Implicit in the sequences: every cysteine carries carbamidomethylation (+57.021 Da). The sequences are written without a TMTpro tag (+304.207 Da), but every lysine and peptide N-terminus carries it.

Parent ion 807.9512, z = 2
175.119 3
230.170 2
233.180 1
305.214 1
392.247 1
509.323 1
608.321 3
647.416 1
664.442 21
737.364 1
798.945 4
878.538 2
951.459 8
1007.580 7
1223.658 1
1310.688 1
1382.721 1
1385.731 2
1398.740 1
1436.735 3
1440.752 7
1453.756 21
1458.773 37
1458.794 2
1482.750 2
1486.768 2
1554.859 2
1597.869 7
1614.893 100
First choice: STDEVDGKR
Est. probability: 99%
PTMs: only the fixed ones | Precursor error: +0.5 ppm | Cleavages seen: 5 of 8 | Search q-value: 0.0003 | From protein: Spectrin beta chain (LOC103066834, A0A9F2N7W4) | Protein's organism: Python bivittatus | Measured neutral mass: 1613.888 Da | Residues the ladder does not order: T2-D3, V5-D6, G7-K8
Interpreted peaks: y1 at 175.119 | tag ion at 305.214 | b1 at 392.247 | b3 at 608.321 | y3-NH3 at 647.416 | y3 at 664.442 | b4 at 737.364 | p-H2O++ at 798.945 | y5 at 878.538 | b6 at 951.459 | y6 at 1007.580 | y8 at 1223.658 | p at 1614.893

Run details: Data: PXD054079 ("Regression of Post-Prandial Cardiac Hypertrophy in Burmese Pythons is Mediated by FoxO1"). This sample is of Python bivittatus origin. Experimental condition: material: heart ventricle tissue; mixed: pooled feeding timepoints (TMT multiplex). Protein digestion was performed with trypsin. Spectra from Q Exactive HF-X. The software merged each recognised isotope cluster into one peak at charge 1.